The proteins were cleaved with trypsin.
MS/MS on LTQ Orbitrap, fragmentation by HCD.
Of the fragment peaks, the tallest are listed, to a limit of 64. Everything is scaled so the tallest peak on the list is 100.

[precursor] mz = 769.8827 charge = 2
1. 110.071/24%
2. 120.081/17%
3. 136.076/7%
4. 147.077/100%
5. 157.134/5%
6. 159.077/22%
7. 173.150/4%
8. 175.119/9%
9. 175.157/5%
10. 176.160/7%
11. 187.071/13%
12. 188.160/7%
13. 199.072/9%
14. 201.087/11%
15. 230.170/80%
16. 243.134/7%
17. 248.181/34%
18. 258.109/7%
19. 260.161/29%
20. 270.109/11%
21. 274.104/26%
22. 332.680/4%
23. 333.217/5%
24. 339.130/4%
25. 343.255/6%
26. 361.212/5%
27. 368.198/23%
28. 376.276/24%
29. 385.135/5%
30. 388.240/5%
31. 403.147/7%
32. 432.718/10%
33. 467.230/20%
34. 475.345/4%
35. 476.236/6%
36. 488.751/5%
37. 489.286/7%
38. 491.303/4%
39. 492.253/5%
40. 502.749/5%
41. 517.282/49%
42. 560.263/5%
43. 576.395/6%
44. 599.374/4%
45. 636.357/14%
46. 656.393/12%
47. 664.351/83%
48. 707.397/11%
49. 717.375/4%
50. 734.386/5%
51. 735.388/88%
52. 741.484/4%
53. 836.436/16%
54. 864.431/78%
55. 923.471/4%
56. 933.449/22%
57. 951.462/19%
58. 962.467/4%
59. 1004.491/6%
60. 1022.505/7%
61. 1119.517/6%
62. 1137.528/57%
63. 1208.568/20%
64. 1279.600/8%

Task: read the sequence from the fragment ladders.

The precursor is at m/z 769.8827, its charge is 2+, and its neutral mass is 1537.751 Da.

b ladder (N-terminus first), start = proton (1.007):
b2 388.240: +387.233 = a gap that may be A + S, or G + T, after taking off the terminal +229.16 (this step gives no order)
b3 517.282: +129.042 = E
b4 664.351: +147.069 = F
b5 735.388: +71.037 = A
b6 864.431: +129.043 = E
b7 951.462: +87.031 = S
b8 1022.505: +71.043 = A
b9 1137.528: +115.023 = D
b10 1208.568: +71.040 = A
b11 1279.600: +71.032 = A
From the last b ion to the whole peptide (MH+ - H2O): 241.15 = a gap that may be L/I + Q (this step gives no order)

Together the steps give <gap 387.233>EFAESADAA<gap 241.15>, with each open stretch written as its mass.

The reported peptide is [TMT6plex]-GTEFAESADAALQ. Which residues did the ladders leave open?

[TMT6plex]-GT accounts for the 387.233 gap (calc. 387.232).
LQ accounts for the 241.15 gap (calc. 241.143).
The peptide's calculated mass is 1537.746 Da.

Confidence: near certain
Peak identities: 120.081: imm(F); 147.077: y1; 159.077: internal SA; 187.071: internal AD; 201.087: internal AE; 230.170: intact tag; 243.134: y2-NH3; 258.109: internal ADA; 260.161: y2; 274.104: internal SAD; 388.240: b2; 403.147: internal ESAD; 489.286: a3; 517.282: b3; 636.357: a4; 664.351: b4; 707.397: a5; 717.375: b5-H2O; 735.388: b5; 836.436: a6; 864.431: b6; 923.471: a7; 933.449: b7-H2O; 951.462: b7; 1004.491: b8-H2O; 1022.505: b8; 1119.517: b9-H2O; 1137.528: b9; 1208.568: b10; 1279.600: b11